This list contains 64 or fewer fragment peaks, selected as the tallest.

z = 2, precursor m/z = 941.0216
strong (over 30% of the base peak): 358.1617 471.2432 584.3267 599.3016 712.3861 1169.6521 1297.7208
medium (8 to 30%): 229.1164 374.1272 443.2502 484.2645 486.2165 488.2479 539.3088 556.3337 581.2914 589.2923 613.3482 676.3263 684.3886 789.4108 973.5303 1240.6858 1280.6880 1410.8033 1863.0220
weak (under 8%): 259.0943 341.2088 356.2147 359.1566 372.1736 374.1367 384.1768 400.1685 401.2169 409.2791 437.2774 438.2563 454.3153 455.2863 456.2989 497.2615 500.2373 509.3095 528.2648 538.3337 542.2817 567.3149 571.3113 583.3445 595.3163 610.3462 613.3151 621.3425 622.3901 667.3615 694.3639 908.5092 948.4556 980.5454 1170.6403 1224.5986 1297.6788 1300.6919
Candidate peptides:
  VEELIGAPVALLSTSPER | near certain, 99%
Calculated monoisotopic mass: 1880.0255 Da; Mass error: +1.7 ppm; Matched intensity: 71%; Cleavages seen: 12 of 17; Neutral mass: 1880.029 Da
Marked peaks: 471.2432 -> b4, 712.3861 -> b7, 1169.6521 -> y11, 584.3267 -> b5, 1297.7208 -> y13, 358.1617 -> b3, 676.3263 -> y6, 1410.8033 -> y14, 443.2502 -> a4, 556.3337 -> a5, 973.5303 -> y9, 1280.6880 -> y13-17, 789.4108 -> y7, 229.1164 -> b2, 589.2923 -> y5, 488.2479 -> y4, 1240.6858 -> y12, 684.3886 -> a7, 908.5092 -> b9, 372.1736 -> internal EEL, 401.2169 -> y3, 259.0943 -> internal EE, 694.3639 -> b7-18

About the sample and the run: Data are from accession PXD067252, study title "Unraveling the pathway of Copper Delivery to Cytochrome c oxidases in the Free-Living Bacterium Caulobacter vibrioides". In terms of species, the sample is from Caulobacter vibrioides NA1000. The study examines how Caulobacter vibrioides delivers copper to its aa3-type and cbb3-type cytochrome c oxidases, including the roles of the FixI ATPase, the PccA chaperone, CtaG and the outer membrane receptor TccA. Label-free proteomics compared whole-cell proteomes of wild type and Cu-trafficking or oxidase mutants, and of cells grown aerobically or microaerobically in PYE medium. enzyme=trypsin. Acquisition instrument: timsTOF Pro.